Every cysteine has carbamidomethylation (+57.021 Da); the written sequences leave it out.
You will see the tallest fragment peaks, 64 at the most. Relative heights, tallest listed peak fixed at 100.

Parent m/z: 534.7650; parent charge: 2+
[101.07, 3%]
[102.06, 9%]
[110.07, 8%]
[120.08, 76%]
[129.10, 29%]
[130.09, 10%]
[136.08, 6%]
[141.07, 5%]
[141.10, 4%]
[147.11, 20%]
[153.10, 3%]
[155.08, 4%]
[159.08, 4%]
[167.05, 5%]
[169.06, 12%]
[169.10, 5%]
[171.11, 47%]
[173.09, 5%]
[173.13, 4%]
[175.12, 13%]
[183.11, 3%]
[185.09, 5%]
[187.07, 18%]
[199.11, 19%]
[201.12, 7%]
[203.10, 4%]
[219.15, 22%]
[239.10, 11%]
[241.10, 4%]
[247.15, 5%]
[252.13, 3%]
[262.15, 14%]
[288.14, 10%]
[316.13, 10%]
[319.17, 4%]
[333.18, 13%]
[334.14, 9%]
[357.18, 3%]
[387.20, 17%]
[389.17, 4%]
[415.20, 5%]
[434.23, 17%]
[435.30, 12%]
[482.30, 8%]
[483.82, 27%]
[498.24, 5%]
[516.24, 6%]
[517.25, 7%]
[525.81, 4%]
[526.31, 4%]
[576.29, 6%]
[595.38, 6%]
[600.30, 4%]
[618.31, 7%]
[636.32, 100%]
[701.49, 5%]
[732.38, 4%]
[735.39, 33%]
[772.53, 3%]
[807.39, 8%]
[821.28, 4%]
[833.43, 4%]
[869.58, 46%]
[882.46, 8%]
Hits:
1) EGFVTTTADK (confidence 0.99)
PTMs: none; Chemical formula: C46H73N11O18; Matched intensity: 58%; Protein match: NADH-quinone oxidoreductase subunit B (nuoB, Q2SZN4); Order not shown by the fragments: E1-G2
Peak assignments:
ion	m/z
a_1	102.06
Imm-F	120.08
y_1-H2O	129.10
y_1-NH3	130.09
y_1	147.11
internal TA-H2O	155.08
a_2	159.08
b_2-H2O	169.06
internal TA	173.09
internal VT-CO	173.13
internal VT-H2O	183.11
internal TT-H2O	185.09
b_2	187.07
internal VT	201.12
internal TT	203.10
internal FV-CO	219.15
internal FV	247.15
b_3-H2O	316.13
y_3	333.18
b_3	334.14
internal TTAD	389.17
b_4-H2O	415.20
y_4	434.23
b_5-H2O	516.24
y_6-H2O	618.31
y_6	636.32
y_7	735.39
b_8	807.39
y_8	882.46

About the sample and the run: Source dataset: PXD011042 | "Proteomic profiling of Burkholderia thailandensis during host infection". Species listed for the study: Homo sapiens and Burkholderia thailandensis. The study applies BONCAT labelling (azidonorleucine incorporated through an engineered methionyl-tRNA synthetase, then biotin click chemistry and streptavidin enrichment) to Burkholderia thailandensis. It profiles the bacterial proteome during infection of A549 human lung epithelial cells and compares it with bacterial monoculture in LB. Input lysates and enriched eluates were analysed, with three biological replicates per condition for the quantitative comparison. The sample: extract: total lysate (input); fraction: gel band 10. Digestion protease: trypsin. The mass spectrometer was Q Exactive.